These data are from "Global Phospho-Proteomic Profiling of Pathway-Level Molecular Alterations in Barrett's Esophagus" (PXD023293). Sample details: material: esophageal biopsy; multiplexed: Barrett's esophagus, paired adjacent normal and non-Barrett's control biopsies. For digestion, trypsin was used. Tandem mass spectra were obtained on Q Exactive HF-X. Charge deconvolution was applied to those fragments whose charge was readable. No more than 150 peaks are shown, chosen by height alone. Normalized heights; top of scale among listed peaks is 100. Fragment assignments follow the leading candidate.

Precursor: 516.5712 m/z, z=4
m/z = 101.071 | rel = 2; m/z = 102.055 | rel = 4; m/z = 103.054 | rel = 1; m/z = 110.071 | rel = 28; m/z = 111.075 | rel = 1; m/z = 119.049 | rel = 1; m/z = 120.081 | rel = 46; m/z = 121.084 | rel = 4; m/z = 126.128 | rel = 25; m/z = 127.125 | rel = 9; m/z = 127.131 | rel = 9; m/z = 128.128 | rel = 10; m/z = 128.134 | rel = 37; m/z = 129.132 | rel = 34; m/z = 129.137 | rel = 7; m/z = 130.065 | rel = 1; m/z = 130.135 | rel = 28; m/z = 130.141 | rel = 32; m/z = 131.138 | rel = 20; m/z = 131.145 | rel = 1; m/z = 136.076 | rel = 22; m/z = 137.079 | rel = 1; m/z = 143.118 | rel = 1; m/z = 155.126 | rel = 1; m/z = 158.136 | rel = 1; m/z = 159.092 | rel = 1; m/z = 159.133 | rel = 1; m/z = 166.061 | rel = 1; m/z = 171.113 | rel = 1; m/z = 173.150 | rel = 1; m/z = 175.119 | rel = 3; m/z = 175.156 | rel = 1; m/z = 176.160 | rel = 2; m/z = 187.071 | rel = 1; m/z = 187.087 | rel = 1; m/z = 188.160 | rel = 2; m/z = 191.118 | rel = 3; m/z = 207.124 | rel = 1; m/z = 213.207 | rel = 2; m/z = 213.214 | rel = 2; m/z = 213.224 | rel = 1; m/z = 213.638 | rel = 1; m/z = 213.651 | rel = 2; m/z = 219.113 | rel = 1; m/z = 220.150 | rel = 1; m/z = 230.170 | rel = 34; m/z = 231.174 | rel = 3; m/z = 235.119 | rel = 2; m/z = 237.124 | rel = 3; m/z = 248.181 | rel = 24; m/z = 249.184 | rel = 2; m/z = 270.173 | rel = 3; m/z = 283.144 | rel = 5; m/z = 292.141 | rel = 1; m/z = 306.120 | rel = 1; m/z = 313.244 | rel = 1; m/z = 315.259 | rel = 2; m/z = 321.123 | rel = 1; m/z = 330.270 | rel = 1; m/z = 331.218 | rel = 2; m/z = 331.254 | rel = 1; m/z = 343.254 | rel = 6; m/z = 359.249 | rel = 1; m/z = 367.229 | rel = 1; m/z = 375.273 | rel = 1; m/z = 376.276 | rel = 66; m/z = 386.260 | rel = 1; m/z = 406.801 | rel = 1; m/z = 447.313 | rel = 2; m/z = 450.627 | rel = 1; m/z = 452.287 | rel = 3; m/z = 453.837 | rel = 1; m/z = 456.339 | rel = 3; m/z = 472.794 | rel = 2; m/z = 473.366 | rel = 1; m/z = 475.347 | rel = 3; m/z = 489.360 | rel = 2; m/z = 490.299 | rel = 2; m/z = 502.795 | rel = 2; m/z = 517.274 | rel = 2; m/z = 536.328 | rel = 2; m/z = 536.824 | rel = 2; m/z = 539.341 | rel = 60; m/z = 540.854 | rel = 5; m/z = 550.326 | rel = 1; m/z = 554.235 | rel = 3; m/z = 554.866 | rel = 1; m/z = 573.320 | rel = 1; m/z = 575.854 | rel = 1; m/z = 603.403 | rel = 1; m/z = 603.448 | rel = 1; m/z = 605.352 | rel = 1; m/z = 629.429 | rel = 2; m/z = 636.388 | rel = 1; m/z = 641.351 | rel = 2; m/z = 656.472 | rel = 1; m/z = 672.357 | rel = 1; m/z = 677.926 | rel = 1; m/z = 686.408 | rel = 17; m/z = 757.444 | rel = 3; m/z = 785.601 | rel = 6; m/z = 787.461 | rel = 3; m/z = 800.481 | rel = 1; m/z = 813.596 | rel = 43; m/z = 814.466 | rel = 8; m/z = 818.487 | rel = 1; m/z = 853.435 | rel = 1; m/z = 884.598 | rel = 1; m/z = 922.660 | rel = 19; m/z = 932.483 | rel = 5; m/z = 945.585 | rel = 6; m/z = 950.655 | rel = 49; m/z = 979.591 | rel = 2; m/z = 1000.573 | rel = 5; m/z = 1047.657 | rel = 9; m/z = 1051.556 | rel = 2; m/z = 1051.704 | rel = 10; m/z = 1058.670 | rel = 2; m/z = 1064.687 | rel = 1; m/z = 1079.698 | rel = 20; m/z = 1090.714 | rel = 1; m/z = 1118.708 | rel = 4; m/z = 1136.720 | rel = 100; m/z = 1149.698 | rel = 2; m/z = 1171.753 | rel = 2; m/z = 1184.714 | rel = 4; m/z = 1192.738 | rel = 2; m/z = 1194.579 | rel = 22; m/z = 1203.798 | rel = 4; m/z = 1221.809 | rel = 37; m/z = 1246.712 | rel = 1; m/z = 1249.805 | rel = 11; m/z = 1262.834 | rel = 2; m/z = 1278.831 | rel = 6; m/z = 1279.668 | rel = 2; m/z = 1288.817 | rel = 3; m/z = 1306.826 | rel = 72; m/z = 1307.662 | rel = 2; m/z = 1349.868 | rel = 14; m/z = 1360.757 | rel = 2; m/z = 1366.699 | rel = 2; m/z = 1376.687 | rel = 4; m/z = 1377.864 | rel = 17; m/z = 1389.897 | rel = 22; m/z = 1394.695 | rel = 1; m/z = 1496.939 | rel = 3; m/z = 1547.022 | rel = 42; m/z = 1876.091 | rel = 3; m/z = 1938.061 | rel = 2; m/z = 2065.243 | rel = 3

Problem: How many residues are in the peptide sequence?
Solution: 12 amino acid residues.

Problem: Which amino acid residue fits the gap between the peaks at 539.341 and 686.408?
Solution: Measured gap 147.067 versus residue mass 147.068: a match to phenylalanine (F).

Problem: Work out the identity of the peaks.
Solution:
y_1 +K[+229.1629] 376.276
y_2 +Y 539.341
y_2 2+ 270.173
y_3 +F 686.408
y_4 +A 757.444
y_5 +G 814.466
b_1 +[+229.1629]-I 343.254
b_2 +L 456.339
b_3 +K[+229.1629] 813.596
b_4 +H 950.655
b_5 +E 1079.698
b_6 +G 1136.720
b_7 +L 1249.805
b_8 +G 1306.826
b_9 +A 1377.864
y_1-NH3 359.249
b_6-H2O 1118.708
b_8-H2O 1288.817
a_1 315.259
a_3 785.601
a_4 922.660
a_5 1051.704
a_7 1221.809
a_8 1278.831
a_9 1349.868
int. GL-CO 143.118
int. GL 171.113
int. EG 187.071
int. AF-CO 191.118
int. AF 219.113
Imm-E 102.055
Imm-H 110.071
Imm-F 120.081
Imm-Y 136.076
cleaved tag 230.170
reporter 126.128
reporter 127.125
reporter 127.131
reporter 128.128
reporter 128.134
reporter 129.132
reporter 129.137
reporter 130.135
reporter 130.141
reporter 131.138
reporter 131.145
Imm-H isotope 111.075
Imm-F isotope 121.084
Imm-Y isotope 137.079
cleaved tag isotope 231.174

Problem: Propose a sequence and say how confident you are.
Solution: [+229.1629]-ILK[+229.1629]HEGLGAFYK[+229.1629]
Probability correct: 0.99

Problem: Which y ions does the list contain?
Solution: y1, y2, y3, y4 and y5.

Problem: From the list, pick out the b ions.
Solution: b1, b2, b3, b4, b5, b6, b7, b8 and b9.